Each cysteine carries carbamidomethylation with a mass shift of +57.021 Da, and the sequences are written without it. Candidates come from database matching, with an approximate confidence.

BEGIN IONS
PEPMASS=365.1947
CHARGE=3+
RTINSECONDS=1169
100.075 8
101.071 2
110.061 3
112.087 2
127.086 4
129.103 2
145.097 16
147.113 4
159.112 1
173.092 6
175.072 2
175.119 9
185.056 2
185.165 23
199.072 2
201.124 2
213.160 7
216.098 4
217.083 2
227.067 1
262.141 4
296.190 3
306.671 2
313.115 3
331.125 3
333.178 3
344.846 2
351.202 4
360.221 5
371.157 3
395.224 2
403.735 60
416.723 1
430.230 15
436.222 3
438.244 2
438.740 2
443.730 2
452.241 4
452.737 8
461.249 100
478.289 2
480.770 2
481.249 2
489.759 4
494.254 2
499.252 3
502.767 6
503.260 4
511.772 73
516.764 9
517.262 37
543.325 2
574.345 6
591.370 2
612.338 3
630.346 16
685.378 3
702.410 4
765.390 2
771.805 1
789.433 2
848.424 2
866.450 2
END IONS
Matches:
#1 ATN[Deamidated]SQLFRR - near certain
Elemental formula: C46H76N16O15; Calculated mass: 1092.5676 Da; Mass error: -4.9 ppm; Cleavages seen: 7 of 8; Source protein: Thyroglobulin (TG, P01266); Residues: 2401-2409; Neutral mass: 1092.562 Da
Fragment assignments: 101.071 (imm(Q)) | 112.087 (imm(R-NH3)) | 145.097 (a2) | 173.092 (b2) | 175.119 (y1) | 199.072 (int TN[Deamidated]-H2O) | 216.098 (int SQ) | 217.083 (int TN[Deamidated]) | 296.190 (y4 2+) | 313.115 (int N[Deamidated]SQ-H2O) | 331.125 (int N[Deamidated]SQ) | 360.221 (y5 2+) | 395.224 (y6-NH3 2+) | 403.735 (y6 2+) | 452.241 (y7-H2O 2+) | 452.737 (y7-NH3 2+) | 461.249 (y7 2+) | 478.289 (y3) | 502.767 (y8-H2O 2+) | 503.260 (y8-NH3 2+) | 511.772 (y8 2+) | 574.345 (y4-NH3) | 591.370 (y4) | 702.410 (y5-NH3) | 789.433 (y6-NH3)

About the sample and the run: Sampled organism(s): Homo sapiens. Proteolytic enzyme: trypsin. The fragments were produced by HCD.